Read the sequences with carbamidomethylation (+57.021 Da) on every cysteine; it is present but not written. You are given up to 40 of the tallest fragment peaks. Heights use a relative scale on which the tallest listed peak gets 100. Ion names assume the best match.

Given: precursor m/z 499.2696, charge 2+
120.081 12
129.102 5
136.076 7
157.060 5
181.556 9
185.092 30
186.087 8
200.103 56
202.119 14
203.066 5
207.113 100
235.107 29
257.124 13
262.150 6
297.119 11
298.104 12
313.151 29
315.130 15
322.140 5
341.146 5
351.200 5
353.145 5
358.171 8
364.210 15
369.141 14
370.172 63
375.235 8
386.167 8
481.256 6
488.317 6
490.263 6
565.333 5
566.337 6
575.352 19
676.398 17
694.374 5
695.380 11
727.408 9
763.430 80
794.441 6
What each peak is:
m/z 120.081: immonium F
m/z 207.113: a2
m/z 235.107: b2
m/z 262.150: y2
m/z 322.140: b3
m/z 375.235: y3
m/z 488.317: y4
m/z 490.263: precursor-H2O++
m/z 575.352: y5
m/z 676.398: y6
m/z 763.430: y7
Top candidate: SFSTSLLSR
How sure: 99%
Competing matches: nothing close
Mods: none; Formula: C43H72N12O15; Calculated mass: 996.5240 Da; Explained intensity: 43%; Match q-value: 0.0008; From protein: Putative helicase MOV-10 (Mov10, P23249); Species: Mus musculus; Observed mass: 996.525 Da; Cleavage: one end was not made by the enzyme; Residues the ladder does not order: S1-F2, S8-R9

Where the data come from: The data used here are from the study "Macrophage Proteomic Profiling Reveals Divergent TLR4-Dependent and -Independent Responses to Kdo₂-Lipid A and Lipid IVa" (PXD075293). The biological material was derived from Mus musculus. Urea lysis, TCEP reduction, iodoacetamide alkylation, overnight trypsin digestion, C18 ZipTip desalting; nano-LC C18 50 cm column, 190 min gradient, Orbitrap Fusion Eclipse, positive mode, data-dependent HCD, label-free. The protease used was trypsin. Peptides were fragmented with HCD.